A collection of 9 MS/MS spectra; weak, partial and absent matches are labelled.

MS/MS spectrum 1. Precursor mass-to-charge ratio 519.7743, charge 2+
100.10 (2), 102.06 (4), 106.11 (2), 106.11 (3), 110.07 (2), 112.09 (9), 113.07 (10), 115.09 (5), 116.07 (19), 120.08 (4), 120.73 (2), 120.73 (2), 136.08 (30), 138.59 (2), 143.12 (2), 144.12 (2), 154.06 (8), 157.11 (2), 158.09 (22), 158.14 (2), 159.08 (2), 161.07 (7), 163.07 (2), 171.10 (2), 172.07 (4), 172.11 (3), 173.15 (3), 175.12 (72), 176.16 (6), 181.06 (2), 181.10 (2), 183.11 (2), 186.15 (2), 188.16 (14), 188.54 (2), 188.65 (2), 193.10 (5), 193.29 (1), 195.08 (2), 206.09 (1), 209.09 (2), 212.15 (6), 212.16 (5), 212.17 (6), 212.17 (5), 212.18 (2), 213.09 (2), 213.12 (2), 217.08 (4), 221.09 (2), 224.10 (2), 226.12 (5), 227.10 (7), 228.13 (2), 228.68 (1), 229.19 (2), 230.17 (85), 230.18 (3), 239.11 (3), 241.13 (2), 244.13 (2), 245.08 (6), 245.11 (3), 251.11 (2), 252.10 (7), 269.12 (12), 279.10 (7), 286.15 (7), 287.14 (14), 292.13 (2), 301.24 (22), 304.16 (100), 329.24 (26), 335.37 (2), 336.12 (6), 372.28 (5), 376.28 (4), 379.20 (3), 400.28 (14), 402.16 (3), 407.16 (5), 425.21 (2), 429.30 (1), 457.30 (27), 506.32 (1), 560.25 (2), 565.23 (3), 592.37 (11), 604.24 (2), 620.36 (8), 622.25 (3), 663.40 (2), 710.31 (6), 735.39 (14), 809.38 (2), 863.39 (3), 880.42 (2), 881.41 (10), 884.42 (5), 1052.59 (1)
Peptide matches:
#1 [+229.1629]-VAGYDER: high, 98%
Precursor error: -0.4 ppm
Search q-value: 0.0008
Cleavage: one end was not made by the enzyme
Residues the ladder does not order: none
Peaks accounted for:
  175.12 y_1
  304.16 y_2
  710.31 y_6
  329.24 b_1
  400.28 b_2
  457.30 b_3
  620.36 b_4
  735.39 b_5
  157.11 y_1-18
  158.09 y_1-17
  286.15 y_2-18
  287.14 y_2-17
  402.16 y_3-17
  565.23 y_4-17
  622.25 y_5-17
  301.24 a_1
  372.28 a_2
  429.30 a_3
  592.37 a_4
  193.10 internal-GY-28
  217.08 internal-DE-28
  221.09 internal-GY
  245.08 internal-DE
  279.10 internal-YD
  292.13 internal-AGY
  336.12 internal-GYD
  407.16 internal-AGYD
  102.06 imm E
  112.09 imm R-17
  136.08 imm Y
  230.17 whole tag

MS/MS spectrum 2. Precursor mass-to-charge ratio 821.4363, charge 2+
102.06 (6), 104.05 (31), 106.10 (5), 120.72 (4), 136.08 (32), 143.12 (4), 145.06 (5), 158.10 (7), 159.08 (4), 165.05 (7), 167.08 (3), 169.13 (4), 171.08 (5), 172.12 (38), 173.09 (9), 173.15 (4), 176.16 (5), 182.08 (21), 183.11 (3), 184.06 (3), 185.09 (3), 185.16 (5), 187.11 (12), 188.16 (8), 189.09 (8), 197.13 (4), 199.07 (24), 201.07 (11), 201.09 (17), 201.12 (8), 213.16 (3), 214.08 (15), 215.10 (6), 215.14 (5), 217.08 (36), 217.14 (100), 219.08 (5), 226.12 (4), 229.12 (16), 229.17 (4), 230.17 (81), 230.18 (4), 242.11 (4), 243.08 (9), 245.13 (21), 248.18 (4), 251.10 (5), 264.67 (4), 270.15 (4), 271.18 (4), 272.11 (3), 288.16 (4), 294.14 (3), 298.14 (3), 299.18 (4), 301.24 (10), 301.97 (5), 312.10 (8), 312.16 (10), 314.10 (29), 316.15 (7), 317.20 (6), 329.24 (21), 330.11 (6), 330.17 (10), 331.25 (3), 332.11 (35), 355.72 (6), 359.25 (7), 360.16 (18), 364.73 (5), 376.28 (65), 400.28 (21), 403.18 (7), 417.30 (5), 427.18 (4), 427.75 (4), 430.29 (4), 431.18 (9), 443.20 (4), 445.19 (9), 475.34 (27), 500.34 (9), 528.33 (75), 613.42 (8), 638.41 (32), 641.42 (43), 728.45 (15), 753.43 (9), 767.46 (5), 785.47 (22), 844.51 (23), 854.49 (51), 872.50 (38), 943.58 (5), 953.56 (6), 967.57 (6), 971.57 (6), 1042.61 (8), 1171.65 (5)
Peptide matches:
#1 MLDTDVITDYVK[+229.1629]: high, 99%
Precursor error: +2.8 ppm
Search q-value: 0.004
Residues the ladder does not order: M1-L2, T4-V6, I7-T8
Peaks accounted for:
  376.28 y_1
  475.34 y_2
  638.41 y_3
  753.43 y_4
  967.57 y_6
  245.13 b_2
  360.16 b_3
  359.25 y_1-17
  443.20 b_4-18
  217.14 a_2
  298.14 internal-TDV-18
  312.16 internal-LDT-18
  314.10 internal-DTD-18
  316.15 internal-TDV
  330.17 internal-LDT
  332.11 internal-DTD
  431.18 internal-DTDV
  445.19 internal-LDTD
  104.05 imm M
  136.08 imm Y
  230.17 whole tag

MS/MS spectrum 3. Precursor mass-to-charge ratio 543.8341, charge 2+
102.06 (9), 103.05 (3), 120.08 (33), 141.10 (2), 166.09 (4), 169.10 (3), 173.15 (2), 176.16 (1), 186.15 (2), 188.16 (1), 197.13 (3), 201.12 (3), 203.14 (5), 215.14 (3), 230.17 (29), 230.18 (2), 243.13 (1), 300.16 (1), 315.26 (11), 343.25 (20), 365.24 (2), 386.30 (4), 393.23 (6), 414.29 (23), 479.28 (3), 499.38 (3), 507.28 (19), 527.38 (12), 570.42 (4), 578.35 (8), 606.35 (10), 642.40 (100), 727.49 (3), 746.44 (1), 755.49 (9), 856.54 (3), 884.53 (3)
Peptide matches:
#1 [+229.1629]-LALDLEIA: low, 50%
#2 [+229.1629]-LALDIEIA: low, 50%
Peaks accounted for for the first candidate:
  203.14 y_2
  343.25 b_1
  414.29 b_2
  527.38 b_3
  642.40 b_4
  755.49 b_5
  884.53 b_6
  315.26 a_1
  386.30 a_2
  499.38 a_3
  727.49 a_5
  856.54 a_6
  215.14 internal-LE-28
  243.13 internal-LE
  300.16 internal-ALD
  102.06 imm E
  230.17 whole tag

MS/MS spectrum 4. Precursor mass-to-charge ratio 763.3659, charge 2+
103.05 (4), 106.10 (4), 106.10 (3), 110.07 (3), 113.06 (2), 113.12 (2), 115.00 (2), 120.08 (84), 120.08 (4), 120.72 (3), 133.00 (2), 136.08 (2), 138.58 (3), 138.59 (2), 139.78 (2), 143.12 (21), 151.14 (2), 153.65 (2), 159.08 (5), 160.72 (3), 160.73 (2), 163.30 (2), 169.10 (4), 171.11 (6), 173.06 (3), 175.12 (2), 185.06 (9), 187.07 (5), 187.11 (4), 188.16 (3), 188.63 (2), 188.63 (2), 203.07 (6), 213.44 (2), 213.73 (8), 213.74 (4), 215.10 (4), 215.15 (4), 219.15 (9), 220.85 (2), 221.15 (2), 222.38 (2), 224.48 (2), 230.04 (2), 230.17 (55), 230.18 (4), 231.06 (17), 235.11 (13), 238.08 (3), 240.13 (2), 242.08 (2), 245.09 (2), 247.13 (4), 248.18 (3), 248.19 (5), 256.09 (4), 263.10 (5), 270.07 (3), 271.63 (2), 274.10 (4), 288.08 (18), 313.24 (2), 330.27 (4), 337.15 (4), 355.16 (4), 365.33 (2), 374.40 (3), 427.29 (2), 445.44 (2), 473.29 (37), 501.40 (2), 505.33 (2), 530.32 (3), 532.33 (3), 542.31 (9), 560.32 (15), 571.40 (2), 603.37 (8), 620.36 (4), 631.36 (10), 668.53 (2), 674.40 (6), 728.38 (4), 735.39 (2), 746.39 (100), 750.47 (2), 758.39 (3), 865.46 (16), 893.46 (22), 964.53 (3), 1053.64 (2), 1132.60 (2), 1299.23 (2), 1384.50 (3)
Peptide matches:
#1 K[+229.1629]DSADFVDDGLD: low, 55%
Peaks accounted for:
  247.13 y_2
  473.29 b_2
  560.32 b_3
  631.36 b_4
  746.39 b_5
  893.46 b_6
  542.31 b_3-18
  728.38 b_5-18
  330.27 a_1
  532.33 a_3
  603.37 a_4
  865.46 a_6
  143.12 internal-GL-28
  159.08 internal-SA
  171.11 internal-GL
  173.06 internal-DG
  185.06 internal-DS-18
  187.07 internal-AD
  187.11 internal-VD-28
  203.07 internal-DS
  215.10 internal-VD
  231.06 internal-DD
  235.11 internal-DF-28
  256.09 internal-DSA-18
  263.10 internal-DF
  274.10 internal-DSA
  288.08 internal-DDG
  120.08 imm F
  230.17 whole tag

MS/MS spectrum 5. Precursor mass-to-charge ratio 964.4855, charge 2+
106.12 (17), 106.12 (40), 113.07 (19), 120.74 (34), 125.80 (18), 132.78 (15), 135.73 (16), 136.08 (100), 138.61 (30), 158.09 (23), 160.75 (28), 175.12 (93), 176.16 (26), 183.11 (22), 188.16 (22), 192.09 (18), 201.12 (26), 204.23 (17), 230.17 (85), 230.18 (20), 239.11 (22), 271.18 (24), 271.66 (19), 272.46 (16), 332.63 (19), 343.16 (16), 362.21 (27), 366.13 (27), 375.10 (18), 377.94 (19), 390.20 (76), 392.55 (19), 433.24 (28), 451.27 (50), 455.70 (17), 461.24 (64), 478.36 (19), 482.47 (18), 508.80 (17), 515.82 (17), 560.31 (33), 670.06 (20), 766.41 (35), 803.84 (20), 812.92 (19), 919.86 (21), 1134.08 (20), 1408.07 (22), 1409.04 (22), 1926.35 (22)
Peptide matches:
#1 [+229.1629]-C[+57.0215]AVTTVEGDISDYLR: medium, 80%
Peaks accounted for:
  175.12 y_1
  451.27 y_3
  766.41 y_6
  390.20 b_1
  461.24 b_2
  560.31 b_3
  158.09 y_1-17
  271.18 y_2-17
  362.21 a_1
  433.24 a_2
  366.13 internal-SDY
  136.08 imm Y
  230.17 whole tag

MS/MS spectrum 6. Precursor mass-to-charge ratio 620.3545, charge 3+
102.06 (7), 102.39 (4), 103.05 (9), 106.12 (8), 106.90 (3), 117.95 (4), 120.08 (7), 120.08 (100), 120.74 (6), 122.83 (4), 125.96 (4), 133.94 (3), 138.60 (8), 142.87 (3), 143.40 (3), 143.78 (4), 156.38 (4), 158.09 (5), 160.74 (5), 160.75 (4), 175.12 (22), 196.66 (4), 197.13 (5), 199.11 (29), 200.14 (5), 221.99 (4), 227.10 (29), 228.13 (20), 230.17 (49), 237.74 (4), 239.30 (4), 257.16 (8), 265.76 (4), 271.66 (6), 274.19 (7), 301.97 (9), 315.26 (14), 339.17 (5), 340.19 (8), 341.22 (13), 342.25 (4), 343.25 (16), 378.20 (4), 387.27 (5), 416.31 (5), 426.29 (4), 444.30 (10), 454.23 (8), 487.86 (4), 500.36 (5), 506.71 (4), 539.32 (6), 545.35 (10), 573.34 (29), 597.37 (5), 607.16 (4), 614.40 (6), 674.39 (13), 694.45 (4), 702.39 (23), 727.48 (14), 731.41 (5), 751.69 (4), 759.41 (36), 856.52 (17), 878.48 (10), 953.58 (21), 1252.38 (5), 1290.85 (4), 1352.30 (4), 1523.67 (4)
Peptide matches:
#1 [+229.1629]-ITEEGFPEINLLVR: high, 99%
Precursor error: +0.7 ppm
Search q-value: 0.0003
Cleavage: one end was not made by the enzyme
Residues the ladder does not order: none
Peaks accounted for:
  175.12 y_1
  274.19 y_2
  387.27 y_3
  500.36 y_4
  614.40 y_5
  727.48 y_6
  856.52 y_7
  953.58 y_8
  343.25 b_1
  444.30 b_2
  573.34 b_3
  702.39 b_4
  759.41 b_5
  158.09 y_1-17
  257.16 y_2-17
  597.37 y_5-17
  426.29 b_2-18
  315.26 a_1
  416.31 a_2
  545.35 a_3
  674.39 a_4
  731.41 a_5
  199.11 internal-PE-28
  200.14 internal-IN-28
  227.10 internal-PE
  228.13 internal-IN
  340.19 internal-PEI
  341.22 internal-INL
  454.23 internal-PEIN
  102.06 imm E
  120.08 imm F
  230.17 whole tag

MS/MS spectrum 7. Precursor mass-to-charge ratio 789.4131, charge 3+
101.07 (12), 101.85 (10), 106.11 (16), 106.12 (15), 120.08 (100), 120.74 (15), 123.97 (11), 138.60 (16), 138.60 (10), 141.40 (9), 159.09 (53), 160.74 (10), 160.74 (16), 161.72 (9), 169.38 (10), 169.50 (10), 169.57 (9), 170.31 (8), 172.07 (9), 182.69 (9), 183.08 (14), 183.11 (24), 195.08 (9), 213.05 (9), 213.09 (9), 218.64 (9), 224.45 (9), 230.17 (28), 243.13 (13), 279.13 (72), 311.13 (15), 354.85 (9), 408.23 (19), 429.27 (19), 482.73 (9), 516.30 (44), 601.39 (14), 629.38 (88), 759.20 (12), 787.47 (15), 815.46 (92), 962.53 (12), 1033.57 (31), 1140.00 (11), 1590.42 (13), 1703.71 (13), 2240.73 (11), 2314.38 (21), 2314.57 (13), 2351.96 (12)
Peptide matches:
#1 [+229.1629]-AQSLWFAIIEAQVETGNPY: fairly high, 90%
Precursor error: +0.7 ppm
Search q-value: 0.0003
Cleavage: one end was not made by the enzyme
Residues the ladder does not order: A1-Q2, I8-N17, P18-Y19
Peaks accounted for:
  279.13 y_2
  429.27 b_2
  516.30 b_3
  629.38 b_4
  815.46 b_5
  962.53 b_6
  1033.57 b_7
  601.39 a_4
  787.47 a_5
  172.07 internal-GN
  243.13 internal-IE
  101.07 imm Q
  120.08 imm F
  159.09 imm W
  230.17 whole tag

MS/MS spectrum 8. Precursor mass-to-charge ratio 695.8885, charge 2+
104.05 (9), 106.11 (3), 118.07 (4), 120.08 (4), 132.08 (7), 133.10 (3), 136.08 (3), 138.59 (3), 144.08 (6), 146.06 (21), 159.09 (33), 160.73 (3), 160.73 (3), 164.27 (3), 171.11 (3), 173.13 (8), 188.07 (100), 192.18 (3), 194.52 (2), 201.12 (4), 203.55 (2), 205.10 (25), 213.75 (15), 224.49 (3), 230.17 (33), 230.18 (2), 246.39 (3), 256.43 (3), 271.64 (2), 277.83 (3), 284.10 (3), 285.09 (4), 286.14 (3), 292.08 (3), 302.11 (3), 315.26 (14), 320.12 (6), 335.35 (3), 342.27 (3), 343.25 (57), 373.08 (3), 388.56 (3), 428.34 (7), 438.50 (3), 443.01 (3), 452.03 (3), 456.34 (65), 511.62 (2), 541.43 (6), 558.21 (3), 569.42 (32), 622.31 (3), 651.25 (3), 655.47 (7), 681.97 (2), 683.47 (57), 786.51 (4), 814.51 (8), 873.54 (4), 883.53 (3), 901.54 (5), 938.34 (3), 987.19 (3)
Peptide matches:
#1 [+229.1629]-LLINMSIGDW: fairly high, 90%
Precursor error: +6.9 ppm
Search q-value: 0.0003
Cleavage: one end was not made by the enzyme
Residues the ladder does not order: I7-G8
Peaks accounted for:
  205.10 y_1
  320.12 y_2
  343.25 b_1
  456.34 b_2
  569.42 b_3
  683.47 b_4
  814.51 b_5
  901.54 b_6
  302.11 y_2-18
  883.53 b_6-18
  315.26 a_1
  428.34 a_2
  541.43 a_3
  655.47 a_4
  786.51 a_5
  873.54 a_6
  171.11 internal-IG
  173.13 internal-SI-28
  201.12 internal-SI
  286.14 internal-IGD
  104.05 imm M
  159.09 imm W
  230.17 whole tag

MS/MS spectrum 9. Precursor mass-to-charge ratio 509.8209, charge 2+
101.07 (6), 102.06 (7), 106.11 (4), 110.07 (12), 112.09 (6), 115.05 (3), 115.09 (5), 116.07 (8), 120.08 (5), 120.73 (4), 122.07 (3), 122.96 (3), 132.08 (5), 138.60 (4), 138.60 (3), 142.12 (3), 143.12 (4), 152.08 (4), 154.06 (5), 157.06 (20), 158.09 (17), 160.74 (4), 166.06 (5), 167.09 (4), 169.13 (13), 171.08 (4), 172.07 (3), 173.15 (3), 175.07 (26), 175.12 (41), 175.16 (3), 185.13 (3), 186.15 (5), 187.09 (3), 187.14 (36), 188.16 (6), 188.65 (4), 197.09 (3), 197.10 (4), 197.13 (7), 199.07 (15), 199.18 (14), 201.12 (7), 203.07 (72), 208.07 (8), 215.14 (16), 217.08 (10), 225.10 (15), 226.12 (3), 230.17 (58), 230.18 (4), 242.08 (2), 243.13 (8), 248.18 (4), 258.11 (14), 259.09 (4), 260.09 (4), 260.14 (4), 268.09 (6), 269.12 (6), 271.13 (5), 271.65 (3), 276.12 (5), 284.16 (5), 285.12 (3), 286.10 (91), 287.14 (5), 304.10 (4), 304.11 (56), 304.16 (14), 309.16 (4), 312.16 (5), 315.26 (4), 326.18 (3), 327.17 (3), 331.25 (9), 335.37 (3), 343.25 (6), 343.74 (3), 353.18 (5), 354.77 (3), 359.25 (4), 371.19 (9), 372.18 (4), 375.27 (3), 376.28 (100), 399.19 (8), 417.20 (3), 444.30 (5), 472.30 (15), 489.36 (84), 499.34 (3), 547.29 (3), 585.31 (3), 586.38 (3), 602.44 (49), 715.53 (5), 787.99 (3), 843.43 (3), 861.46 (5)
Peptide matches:
#1 SDTIIIK[+229.1629]: fairly high, 95%
Precursor error: -0.1 ppm
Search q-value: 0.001
Residues the ladder does not order: S1-D2
Peaks accounted for:
  376.28 y_1
  489.36 y_2
  602.44 y_3
  715.53 y_4
  203.07 b_2
  304.11 b_3
  417.20 b_4
  359.25 y_1-17
  286.10 b_3-18
  399.19 b_4-18
  175.07 a_2
  276.12 a_3
  187.14 internal-TI-28
  197.13 internal-TI-18
  199.07 internal-DT-18
  215.14 internal-TI
  217.08 internal-DT
  230.17 whole tag

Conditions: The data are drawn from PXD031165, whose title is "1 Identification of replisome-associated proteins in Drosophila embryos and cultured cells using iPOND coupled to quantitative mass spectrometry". Material from Drosophila melanogaster was analysed. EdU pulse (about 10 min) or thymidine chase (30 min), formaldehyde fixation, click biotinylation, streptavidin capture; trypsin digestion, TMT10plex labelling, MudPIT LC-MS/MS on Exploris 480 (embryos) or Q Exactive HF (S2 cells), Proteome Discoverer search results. Conditions of this sample: material: whole embryos; time: 3-5 h after egg laying (post-MZT); extract: iPOND streptavidin pull-down of EdU-labelled nascent chromatin; multiplexed conditions: EdU pulse and thymidine chase replicates. Protease: trypsin. For these spectra the fragmentation method was HCD.